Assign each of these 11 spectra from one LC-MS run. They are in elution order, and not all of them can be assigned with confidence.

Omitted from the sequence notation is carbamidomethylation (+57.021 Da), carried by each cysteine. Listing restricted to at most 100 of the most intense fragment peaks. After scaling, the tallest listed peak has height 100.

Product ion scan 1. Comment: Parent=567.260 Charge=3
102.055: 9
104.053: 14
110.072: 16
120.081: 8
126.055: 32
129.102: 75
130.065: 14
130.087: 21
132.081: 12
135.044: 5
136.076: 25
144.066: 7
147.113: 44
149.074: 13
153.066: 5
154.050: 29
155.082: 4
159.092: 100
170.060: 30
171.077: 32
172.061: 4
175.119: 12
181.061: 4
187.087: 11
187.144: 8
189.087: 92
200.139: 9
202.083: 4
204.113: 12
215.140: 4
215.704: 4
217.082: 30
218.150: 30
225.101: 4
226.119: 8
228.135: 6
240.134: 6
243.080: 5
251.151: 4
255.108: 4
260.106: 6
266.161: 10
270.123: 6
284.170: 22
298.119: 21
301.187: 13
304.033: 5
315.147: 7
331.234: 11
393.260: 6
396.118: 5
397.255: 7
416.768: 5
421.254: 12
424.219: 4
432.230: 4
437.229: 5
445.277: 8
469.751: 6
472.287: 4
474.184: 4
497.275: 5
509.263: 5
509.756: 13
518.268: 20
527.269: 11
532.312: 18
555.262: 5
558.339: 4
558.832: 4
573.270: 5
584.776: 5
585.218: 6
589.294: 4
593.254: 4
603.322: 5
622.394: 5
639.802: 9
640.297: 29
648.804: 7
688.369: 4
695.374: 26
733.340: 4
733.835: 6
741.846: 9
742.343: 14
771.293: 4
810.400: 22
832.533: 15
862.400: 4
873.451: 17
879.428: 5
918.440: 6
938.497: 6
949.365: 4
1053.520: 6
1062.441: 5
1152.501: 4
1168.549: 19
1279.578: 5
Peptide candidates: unidentified
Precursor neutral mass: 1698.758 Da

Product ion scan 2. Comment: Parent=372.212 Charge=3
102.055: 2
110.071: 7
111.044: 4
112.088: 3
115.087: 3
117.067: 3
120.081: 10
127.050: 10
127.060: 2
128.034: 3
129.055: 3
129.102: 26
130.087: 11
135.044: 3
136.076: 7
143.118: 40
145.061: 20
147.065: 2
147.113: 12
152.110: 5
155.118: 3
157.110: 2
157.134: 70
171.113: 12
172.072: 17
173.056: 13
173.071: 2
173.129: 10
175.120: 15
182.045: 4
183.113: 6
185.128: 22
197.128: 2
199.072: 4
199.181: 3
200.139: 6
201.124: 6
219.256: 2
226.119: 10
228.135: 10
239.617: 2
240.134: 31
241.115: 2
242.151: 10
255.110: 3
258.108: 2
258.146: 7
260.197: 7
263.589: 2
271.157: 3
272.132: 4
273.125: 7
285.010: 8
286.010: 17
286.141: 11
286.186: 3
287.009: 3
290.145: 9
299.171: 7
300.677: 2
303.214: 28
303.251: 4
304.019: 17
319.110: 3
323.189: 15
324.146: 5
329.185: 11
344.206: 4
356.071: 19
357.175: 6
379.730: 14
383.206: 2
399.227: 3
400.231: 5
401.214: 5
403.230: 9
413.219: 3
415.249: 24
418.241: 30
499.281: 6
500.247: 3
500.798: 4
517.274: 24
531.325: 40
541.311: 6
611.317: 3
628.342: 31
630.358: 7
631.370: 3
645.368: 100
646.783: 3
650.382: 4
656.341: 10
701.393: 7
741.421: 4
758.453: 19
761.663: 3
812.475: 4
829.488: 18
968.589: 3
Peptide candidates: not identified
Precursor neutral mass: 1113.614 Da

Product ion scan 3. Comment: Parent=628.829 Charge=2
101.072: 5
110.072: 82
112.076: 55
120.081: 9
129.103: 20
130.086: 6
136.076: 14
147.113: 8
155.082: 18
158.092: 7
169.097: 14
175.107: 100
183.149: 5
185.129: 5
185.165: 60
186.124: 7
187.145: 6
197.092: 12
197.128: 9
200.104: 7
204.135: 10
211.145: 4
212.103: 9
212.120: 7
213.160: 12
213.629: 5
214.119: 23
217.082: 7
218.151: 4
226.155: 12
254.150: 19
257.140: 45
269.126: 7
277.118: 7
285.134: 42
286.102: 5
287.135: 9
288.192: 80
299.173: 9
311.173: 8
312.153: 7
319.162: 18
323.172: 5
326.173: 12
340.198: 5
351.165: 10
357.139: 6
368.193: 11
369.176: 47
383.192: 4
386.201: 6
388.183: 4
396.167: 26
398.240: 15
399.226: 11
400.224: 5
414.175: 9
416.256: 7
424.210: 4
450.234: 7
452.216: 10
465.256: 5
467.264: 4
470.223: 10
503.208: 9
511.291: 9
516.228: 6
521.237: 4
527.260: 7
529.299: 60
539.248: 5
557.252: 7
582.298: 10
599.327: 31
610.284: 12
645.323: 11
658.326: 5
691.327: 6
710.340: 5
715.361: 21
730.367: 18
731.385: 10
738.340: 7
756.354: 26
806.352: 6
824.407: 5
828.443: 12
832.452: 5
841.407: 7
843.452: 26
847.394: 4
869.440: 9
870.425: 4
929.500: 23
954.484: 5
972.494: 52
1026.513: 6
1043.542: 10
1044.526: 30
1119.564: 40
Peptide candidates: none found
Precursor neutral mass: 1255.643 Da
Seems to contain ions of: HFEIMPNVGGR (2+, m/z 628.82): 285.134 is b(2) | 414.175 is b(3) | 527.260 is b(4) | 599.327 is y(6) | 730.367 is y(7) | 843.452 is y(8) | 972.494 is y(9) | 1119.564 is y(10)

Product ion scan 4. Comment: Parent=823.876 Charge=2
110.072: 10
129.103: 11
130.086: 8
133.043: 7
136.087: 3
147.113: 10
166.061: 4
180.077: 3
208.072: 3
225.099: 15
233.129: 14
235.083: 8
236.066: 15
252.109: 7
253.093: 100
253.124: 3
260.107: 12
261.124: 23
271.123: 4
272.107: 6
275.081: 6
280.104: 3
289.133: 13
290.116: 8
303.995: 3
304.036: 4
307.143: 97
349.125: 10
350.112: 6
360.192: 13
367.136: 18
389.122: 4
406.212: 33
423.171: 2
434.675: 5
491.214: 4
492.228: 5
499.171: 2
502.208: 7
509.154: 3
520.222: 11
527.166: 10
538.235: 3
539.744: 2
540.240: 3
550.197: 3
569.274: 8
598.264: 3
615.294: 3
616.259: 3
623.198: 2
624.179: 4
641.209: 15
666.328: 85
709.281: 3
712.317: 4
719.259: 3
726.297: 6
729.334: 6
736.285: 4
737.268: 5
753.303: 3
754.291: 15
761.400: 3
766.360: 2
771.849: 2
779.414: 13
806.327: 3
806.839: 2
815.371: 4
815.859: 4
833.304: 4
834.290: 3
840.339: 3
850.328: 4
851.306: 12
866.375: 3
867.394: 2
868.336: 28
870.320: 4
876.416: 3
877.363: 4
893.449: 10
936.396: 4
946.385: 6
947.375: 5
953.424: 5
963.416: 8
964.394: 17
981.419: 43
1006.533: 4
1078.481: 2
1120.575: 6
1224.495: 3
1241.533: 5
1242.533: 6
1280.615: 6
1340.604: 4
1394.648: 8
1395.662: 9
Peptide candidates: unknown
Precursor neutral mass: 1645.737 Da

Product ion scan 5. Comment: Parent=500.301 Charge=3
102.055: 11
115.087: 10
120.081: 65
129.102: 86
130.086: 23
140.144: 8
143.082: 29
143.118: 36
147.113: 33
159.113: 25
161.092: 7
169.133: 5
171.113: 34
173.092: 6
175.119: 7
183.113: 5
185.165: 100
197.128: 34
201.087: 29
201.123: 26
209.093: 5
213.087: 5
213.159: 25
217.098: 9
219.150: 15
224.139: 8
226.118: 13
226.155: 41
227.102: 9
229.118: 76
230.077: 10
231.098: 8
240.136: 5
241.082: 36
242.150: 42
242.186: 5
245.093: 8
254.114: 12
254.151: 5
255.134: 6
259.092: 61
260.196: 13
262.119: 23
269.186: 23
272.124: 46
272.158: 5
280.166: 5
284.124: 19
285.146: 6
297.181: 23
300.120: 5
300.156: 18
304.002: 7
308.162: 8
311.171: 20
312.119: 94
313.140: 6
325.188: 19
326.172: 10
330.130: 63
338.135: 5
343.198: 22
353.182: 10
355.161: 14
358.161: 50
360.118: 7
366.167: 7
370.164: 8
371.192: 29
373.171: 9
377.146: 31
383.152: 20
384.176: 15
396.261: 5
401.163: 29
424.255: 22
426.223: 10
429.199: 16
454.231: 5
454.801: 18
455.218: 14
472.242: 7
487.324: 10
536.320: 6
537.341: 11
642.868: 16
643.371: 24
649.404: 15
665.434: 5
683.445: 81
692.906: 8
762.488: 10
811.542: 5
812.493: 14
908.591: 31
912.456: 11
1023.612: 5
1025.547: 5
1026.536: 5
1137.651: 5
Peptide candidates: no reliable match
Precursor neutral mass: 1497.881 Da

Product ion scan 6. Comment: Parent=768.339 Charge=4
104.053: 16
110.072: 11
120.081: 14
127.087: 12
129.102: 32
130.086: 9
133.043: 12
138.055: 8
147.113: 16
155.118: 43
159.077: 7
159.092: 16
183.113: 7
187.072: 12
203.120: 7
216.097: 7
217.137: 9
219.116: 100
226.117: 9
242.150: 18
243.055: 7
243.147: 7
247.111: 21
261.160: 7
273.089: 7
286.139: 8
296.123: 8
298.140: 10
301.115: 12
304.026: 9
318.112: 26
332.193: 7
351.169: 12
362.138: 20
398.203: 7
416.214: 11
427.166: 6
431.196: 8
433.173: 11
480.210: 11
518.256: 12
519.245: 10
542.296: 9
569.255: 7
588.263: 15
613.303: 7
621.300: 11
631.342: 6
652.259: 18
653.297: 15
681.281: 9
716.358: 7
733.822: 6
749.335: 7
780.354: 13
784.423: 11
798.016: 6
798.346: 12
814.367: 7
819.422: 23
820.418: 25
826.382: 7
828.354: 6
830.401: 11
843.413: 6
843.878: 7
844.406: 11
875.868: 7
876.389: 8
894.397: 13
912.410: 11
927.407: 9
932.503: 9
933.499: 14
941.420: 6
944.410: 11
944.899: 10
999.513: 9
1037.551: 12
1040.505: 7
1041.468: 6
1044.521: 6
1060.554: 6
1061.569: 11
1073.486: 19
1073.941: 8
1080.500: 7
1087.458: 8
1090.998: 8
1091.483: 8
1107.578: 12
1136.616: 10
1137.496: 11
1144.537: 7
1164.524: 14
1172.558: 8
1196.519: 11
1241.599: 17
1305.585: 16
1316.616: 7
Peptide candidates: no confident match
Precursor neutral mass: 3069.327 Da

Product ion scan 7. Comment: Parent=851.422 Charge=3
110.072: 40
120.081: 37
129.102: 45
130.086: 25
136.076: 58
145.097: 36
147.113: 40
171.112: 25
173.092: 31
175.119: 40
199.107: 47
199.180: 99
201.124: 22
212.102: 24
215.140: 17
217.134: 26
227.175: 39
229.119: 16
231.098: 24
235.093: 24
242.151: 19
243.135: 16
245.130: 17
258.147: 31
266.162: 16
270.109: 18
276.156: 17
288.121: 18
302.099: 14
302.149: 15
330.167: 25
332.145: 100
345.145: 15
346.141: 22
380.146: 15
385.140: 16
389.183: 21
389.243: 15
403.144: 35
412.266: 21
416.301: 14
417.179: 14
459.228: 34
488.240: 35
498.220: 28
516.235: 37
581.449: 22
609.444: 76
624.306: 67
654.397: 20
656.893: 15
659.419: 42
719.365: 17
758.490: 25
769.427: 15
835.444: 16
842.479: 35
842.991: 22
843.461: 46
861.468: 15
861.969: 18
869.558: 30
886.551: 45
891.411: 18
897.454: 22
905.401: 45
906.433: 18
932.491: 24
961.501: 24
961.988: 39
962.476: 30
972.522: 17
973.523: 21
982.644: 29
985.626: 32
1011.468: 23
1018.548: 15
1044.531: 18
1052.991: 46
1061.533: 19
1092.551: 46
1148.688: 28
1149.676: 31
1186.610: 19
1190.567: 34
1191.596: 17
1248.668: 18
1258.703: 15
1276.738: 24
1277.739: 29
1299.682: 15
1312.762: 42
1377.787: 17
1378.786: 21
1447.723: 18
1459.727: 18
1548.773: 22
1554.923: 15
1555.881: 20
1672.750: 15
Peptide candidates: unassigned
Precursor neutral mass: 2551.244 Da
Seems to contain ions of: TADDLIEATQDTGAYVQVSGVLKR (3+, m/z 850.77): 173.092 is b(2) | 175.119 is y(1) | 288.121 is b(3) | 403.144 is b(4) | 416.301 is y(3) | 659.419 is y(6) | 758.490 is y(7) | 886.551 is y(8) | 1276.738 is y(12) | 1377.787 is y(13)

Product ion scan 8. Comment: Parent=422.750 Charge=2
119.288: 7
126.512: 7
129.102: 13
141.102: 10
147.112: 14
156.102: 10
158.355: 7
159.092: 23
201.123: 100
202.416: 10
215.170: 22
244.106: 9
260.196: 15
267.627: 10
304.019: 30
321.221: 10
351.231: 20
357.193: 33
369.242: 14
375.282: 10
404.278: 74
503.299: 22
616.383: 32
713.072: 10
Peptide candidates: {"DILGWIK": "85%", "none of these": "15%"}
Share of listed intensity explained: 51%
Precursor neutral mass: 843.485 Da
Peak identities: 129.102 is y(1)-H2O | 147.112 is y(1) | 159.092 is imm. W | 201.123 is a(2) | 244.106 is internal GW | 260.196 is y(2) | 357.193 is internal LGW | 503.299 is y(4) | 616.383 is y(5)

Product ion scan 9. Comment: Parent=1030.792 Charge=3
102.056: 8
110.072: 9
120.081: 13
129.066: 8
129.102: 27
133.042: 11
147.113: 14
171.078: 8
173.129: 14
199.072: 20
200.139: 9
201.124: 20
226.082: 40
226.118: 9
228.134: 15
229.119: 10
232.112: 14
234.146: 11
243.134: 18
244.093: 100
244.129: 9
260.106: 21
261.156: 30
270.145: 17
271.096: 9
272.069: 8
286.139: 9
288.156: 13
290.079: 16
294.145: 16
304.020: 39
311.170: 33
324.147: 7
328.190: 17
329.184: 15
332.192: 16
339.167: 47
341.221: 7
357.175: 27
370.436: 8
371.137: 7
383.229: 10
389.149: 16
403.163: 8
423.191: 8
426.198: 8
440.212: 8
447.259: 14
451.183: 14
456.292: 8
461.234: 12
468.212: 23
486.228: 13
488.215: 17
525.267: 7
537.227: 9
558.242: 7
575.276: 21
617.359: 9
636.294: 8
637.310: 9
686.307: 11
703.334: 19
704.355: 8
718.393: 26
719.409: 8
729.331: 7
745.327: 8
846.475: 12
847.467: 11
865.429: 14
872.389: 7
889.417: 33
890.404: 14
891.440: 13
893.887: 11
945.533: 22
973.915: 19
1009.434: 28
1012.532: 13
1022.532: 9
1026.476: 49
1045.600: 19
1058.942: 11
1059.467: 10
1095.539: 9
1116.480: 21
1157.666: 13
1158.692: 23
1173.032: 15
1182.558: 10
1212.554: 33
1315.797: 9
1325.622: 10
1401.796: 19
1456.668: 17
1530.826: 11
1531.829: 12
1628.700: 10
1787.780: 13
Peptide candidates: unidentified
Precursor neutral mass: 3089.354 Da

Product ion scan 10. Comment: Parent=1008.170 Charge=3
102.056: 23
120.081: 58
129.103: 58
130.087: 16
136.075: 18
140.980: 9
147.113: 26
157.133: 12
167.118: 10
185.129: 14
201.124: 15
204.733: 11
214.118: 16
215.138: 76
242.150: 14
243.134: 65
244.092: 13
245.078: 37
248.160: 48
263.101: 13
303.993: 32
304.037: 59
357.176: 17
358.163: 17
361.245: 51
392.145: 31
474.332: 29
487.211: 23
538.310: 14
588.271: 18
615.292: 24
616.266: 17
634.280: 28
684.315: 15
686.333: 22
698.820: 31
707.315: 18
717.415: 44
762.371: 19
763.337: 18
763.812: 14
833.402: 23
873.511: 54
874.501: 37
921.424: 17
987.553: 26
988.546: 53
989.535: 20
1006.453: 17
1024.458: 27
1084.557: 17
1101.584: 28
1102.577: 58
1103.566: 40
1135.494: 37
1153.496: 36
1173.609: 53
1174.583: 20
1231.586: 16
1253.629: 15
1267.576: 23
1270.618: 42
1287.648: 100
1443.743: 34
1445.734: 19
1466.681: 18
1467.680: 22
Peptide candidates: no confident match
Precursor neutral mass: 3021.488 Da

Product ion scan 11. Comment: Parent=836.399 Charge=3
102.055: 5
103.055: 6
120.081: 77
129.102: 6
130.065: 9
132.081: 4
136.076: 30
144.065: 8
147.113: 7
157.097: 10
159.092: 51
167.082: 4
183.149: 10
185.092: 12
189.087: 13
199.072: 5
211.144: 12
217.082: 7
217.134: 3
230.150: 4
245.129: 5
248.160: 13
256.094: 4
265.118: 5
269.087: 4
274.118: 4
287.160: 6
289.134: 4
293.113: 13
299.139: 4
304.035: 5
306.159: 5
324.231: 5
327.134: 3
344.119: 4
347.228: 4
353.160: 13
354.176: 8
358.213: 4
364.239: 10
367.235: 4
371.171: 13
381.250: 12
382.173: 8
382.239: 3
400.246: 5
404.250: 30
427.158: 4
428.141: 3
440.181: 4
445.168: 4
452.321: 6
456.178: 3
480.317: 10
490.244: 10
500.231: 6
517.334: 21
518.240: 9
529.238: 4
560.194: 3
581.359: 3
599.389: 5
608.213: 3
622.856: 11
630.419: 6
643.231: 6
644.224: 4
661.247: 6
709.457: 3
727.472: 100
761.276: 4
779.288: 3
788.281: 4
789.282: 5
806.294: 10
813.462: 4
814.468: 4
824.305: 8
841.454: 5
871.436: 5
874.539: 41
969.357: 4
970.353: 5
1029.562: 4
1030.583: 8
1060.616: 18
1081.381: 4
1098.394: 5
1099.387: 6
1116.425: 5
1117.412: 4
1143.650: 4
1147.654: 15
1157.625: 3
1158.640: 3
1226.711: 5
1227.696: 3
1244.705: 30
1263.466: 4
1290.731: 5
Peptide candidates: unassigned
Precursor neutral mass: 2506.175 Da

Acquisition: Species of origin: Helicobacter cinaedi CCUG 18818 = ATCC BAA-847. Proteome of Helicobacter cinaedi strain BAA-847 was profiled under standard culture conditions and after 24 h infection of M1-type macrophages derived from donor blood, to find proteins linked to pathogenicity and foam cell formation. Cleaved with trypsin. Instrument used: Q Exactive HF.